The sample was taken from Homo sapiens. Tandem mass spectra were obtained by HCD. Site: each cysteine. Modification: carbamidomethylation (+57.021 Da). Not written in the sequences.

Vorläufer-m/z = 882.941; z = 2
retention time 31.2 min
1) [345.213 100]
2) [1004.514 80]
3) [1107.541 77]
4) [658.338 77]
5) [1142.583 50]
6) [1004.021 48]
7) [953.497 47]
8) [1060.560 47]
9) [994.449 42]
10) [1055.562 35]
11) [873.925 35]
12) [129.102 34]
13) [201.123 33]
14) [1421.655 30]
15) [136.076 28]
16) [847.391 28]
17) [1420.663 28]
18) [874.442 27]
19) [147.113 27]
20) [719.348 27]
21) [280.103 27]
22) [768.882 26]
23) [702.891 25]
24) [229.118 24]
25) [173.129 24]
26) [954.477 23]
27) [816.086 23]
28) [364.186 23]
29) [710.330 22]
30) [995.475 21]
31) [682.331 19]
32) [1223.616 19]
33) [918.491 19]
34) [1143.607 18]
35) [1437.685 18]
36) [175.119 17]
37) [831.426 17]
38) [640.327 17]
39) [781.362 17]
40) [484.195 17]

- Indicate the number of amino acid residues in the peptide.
  Number of residues: 16.

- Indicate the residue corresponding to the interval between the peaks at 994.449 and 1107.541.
  The gap is 113.092, which matches leucine or isoleucine (L/I), residue mass 113.084.

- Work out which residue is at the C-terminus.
  Lysine [K].

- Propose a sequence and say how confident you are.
  DLVGMGHHFLPSEPTK - very high, 99%

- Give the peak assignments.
  y3 345.213, b10 1107.541, y6 658.338, b9 994.449, y9 1055.562, parent-H2O^2 873.925, y1-H2O 129.102, a2 201.123, b13 iso1 1421.655, b8 847.391, b13 1420.663, y1 147.113, y13^2 719.348, y14^2 768.882, b2 229.118, b7 710.330, y12-NH3^2 682.331, y8 918.491, y13 1437.685, y6-H2O 640.327

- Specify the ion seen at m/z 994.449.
  m/z: 994.449 | Ion: b9 | Description: the first 9 residues (DLVGMGHHF), charge 1+

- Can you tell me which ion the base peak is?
  The signal at m/z 345.213 corresponds to y3, namely the last 3 residues (PTK), charge 1+.